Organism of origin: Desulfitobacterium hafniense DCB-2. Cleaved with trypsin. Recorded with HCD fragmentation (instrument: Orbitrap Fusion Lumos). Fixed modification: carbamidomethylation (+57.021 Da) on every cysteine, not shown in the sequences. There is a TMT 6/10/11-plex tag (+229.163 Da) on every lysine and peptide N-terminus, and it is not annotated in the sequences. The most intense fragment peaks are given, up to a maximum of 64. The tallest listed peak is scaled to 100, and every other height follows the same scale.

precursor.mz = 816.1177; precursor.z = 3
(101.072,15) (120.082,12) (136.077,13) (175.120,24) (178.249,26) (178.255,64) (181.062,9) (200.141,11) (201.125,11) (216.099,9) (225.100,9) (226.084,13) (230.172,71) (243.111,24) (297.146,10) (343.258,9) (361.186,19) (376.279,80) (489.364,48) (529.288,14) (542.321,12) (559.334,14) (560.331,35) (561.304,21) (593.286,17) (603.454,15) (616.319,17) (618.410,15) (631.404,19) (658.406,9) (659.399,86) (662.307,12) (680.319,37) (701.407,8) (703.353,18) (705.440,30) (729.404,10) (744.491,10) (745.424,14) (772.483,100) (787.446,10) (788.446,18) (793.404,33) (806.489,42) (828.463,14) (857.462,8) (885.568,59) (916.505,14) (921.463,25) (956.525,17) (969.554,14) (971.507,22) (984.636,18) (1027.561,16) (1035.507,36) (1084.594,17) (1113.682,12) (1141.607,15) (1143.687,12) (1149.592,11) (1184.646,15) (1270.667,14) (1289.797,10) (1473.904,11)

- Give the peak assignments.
  - 175.120: y1 +R
- 361.186: y3 +AD
- 561.304: y5 +SI
- 745.424: y7 +AL
- 560.331: b4
- 659.399: b5 +V
- 772.483: b6 +L
- 885.568: b7 +L
- 984.636: b8 +V
- 1113.682: b9 +E
- 828.463: y8-CH4SO
- 956.525: y9-CH4SO
- 1027.561: y10-CH4SO
- 1141.607: y11-CH4SO
- 542.321: b4-H2O
- 631.404: a5
- 744.491: a6
- 101.072: imm. Q
- 230.172: tag ion

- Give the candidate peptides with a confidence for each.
  AGTTVLLVEQNAQM(ox)ALSIADR
Confidence: 0.99
Probably co-isolated: M(ox)TDSIQNLLSQYTSEIK (3+, m/z 815.77): y1 376.279, y2 489.364, b3 593.286, y3 618.410, b4 680.319, y4 705.440, b5 793.404, y5 806.489, b6 921.463, y6 969.554, b7 1035.507, y8 1184.646